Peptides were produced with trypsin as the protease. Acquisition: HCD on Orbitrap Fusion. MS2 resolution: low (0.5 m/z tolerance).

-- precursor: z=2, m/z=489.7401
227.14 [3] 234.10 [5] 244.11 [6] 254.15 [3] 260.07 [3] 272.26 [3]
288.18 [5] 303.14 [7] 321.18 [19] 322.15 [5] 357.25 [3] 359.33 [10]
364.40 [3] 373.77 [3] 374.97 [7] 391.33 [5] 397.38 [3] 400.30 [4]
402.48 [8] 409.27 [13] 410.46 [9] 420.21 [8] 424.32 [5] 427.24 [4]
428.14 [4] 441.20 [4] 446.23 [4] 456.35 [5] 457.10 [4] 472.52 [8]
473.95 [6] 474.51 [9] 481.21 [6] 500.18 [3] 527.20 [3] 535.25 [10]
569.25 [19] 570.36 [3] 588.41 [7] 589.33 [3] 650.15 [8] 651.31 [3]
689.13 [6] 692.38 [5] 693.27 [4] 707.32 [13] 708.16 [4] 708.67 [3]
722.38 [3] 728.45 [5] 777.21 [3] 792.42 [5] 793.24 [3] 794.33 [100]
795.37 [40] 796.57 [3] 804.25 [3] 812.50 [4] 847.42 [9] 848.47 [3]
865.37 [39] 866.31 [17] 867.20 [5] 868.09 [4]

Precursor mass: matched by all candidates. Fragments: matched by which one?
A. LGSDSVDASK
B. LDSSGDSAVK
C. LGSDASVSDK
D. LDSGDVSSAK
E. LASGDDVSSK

Answer E: LASGDDVSSK. Matched b and y fragment ions: 4 for A, 3 for B, 2 for C, 1 for D and 10 for E.

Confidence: confident, 99%
Matched peaks: y8 at 794.33, y8 iso1 at 795.37, y9 at 865.37, y3 at 321.18, y9 iso1 at 866.31, y7 at 707.32, y5 at 535.25, y9-H2O at 847.42, y4 at 420.21, y3-H2O at 303.14, a3 at 244.11, y2 at 234.10, y7 iso1 at 708.16, b3 at 272.26, b3-H2O at 254.15, y9-H2O iso1 at 848.47